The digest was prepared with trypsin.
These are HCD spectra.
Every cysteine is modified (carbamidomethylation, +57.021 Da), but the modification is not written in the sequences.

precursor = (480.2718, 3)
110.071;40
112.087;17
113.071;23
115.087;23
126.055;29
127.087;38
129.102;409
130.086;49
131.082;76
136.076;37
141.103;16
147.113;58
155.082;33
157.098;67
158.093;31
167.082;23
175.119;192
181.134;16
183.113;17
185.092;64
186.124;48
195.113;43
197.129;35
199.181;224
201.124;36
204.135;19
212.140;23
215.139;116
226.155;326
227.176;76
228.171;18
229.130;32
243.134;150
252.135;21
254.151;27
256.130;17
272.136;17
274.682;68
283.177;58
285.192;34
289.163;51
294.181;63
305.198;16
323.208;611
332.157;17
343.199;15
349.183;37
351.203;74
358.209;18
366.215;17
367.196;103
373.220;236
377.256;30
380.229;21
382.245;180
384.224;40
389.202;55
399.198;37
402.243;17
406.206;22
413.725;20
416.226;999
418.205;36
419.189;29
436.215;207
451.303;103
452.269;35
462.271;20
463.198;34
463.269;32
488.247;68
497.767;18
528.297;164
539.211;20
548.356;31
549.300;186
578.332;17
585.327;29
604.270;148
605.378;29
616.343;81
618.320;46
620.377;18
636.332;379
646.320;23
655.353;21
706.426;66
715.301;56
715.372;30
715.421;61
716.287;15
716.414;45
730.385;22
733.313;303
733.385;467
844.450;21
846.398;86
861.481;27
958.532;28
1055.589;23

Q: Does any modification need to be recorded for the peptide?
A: No, none to report.

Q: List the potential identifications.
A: TGPKPPKPSLSSSR
Probability correct: 0.99
Could also be: nothing close

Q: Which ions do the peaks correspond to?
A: imm. R-NH3 at 112.087 | a_2 at 131.082 | y_1-NH3 at 158.093 | y_1 at 175.119 | b_3 at 256.130 | internal GPK at 283.177 | internal PKP at 323.208 | y_3-NH3 at 332.157 | y_3 at 349.183 | b_4-H2O at 366.215 | y_7^2 at 367.196 | internal GPKP at 380.229 | b_4 at 384.224 | b_8^2 at 402.243 | y_4-H2O at 418.205 | y_4-NH3 at 419.189 | y_4 at 436.215 | internal KPPK at 451.303 | b_5-H2O at 463.269 | y_10^2 at 528.297 | internal PKPPK at 548.356 | y_5 at 549.300 | b_6 at 578.332 | y_6-H2O at 618.320 | internal PPKPSL at 620.377 | y_6 at 636.332 | b_7 at 706.426 | y_7-H2O at 715.372 | y_7 at 733.385 | y_8-NH3 at 844.450 | y_8 at 861.481 | y_9 at 958.532 | y_10 at 1055.589

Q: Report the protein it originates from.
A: Guanylate cyclase soluble subunit alpha-2 (GUCY1A2, P33402), residues 701 to 714.

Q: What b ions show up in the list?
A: b3, b4, b6, b7 and b8.

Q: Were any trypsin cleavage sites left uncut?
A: Zero.

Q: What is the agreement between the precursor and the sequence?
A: We calculate m/z 480.2719, so the error is -0.3 ppm.